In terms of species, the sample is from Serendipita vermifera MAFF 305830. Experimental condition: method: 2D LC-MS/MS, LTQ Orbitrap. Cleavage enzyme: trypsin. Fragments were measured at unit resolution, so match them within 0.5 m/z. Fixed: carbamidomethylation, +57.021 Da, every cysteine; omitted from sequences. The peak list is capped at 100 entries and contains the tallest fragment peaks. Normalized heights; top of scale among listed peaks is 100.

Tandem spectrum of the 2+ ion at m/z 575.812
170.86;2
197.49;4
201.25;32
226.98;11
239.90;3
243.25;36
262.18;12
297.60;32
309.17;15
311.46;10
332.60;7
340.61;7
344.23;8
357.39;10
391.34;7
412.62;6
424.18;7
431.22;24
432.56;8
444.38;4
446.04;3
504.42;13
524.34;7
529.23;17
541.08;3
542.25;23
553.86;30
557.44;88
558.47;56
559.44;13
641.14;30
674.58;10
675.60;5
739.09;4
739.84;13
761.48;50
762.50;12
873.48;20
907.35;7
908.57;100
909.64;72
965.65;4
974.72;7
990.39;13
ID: LEFSVYPAPK (confidence 98%)
Modifications: none
Elemental formula: C56H83N11O15
Monoisotopic mass: 1149.6070 Da
Share of listed intensity explained: 34%
Bonds covered: 3 of 9
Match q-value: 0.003
Protein match: Tubulin alpha chain (M408DRAFT_328803, A0A0C2XKJ8)
Protein positions: 166-175
Taxon: Serendipita vermifera
Neutral mass: 1149.609 Da
Peak labels:
mz,ion
674.58,y(6)+
761.48,y(7)+
908.57,y(8)+
243.25,b(2)+
675.60,y(6)+ 13C
762.50,y(7)+ 13C
909.64,y(8)+ 13C